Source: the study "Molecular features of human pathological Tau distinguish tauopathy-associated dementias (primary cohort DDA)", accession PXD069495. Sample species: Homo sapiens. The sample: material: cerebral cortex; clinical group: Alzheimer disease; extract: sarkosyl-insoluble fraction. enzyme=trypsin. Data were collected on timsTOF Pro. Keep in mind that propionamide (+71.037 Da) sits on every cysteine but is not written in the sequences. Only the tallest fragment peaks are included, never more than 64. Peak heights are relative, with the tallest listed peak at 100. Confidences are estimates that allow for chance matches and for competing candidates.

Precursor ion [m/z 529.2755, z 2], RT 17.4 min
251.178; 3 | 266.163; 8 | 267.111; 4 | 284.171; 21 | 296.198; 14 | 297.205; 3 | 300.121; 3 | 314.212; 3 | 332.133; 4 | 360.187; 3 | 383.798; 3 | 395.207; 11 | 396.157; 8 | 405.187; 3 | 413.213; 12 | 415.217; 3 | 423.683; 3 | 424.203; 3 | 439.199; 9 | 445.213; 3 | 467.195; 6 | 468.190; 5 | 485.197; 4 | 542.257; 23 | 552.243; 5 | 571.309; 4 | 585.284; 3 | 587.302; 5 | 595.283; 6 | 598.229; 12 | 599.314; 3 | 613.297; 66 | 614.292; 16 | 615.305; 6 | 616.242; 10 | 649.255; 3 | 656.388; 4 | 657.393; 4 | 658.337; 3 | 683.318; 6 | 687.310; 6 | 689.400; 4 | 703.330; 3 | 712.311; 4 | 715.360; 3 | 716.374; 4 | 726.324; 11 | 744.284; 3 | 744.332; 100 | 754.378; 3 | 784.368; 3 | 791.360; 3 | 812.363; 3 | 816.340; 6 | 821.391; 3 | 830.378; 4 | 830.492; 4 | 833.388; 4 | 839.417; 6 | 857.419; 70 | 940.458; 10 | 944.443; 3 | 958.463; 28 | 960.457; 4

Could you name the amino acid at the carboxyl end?
Residue: lysine (K).

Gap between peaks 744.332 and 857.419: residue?
Observed difference: 113.087. Matching residue: leucine or isoleucine (L/I). Residue mass: 113.084.

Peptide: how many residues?
9 residues long.

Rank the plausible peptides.
VTLMAEEHK [high]

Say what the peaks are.
y2-H2O at 266.16, y2 at 284.17, b3-H2O at 296.20, y3-H2O at 395.21, y3 at 413.21, internal LMAE at 445.21, y4 at 542.26, y5-H2O at 595.28, y5 at 613.30, y6-H2O at 726.32, y6 at 744.33, y7 at 857.42, y8-H2O at 940.46, y8 at 958.46

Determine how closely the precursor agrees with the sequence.
We calculate m/z 529.2710, so the error is +8.6 ppm.

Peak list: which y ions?
y2, y3, y4, y5, y6, y7 and y8.

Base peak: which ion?
mz=744.332; ion=y6; description=the last 6 residues (MAEEHK), charge 1+